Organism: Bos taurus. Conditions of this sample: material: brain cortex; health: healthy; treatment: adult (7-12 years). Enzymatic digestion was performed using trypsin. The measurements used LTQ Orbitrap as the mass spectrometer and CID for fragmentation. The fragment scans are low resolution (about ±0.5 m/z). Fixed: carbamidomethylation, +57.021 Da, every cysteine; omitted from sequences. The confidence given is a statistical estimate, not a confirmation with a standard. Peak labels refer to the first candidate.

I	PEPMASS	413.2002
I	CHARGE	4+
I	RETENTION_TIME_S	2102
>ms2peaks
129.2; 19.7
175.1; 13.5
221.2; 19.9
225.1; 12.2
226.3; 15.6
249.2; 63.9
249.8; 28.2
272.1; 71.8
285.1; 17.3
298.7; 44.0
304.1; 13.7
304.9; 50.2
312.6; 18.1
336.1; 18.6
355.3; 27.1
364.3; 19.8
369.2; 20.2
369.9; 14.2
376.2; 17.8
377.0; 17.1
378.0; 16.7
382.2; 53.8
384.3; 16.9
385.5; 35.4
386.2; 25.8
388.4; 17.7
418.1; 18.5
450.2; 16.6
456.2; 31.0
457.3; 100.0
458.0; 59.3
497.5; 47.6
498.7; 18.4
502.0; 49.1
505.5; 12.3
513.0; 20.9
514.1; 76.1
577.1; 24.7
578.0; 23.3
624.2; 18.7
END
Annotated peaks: y1+ +R = 175.1, y2+ +P = 272.1, y4+ +PK = 497.5, y4++ = 249.2, y8++ = 457.3, y9++ +L = 514.1, y12+++ +DSH = 456.2, y13+++ +H = 502.0, b2+ +M[Oxidation]H = 285.1, b5+ +DSH = 624.2, b5++ = 312.6, b9++ = 513.0, b10+++ +E = 385.5, y3-H2O+ or b3-H2O+ = 382.2
Match: M[Oxidation]HDSHLSAEEPKPR (98%)
Mods: oxidation on M1
Elemental formula: C68H108N22O24S
Calculated monoisotopic mass: 1648.7628 Da
Precursor error: +5.4 ppm
Matched intensity: 51%
Bonds covered: 8 of 13
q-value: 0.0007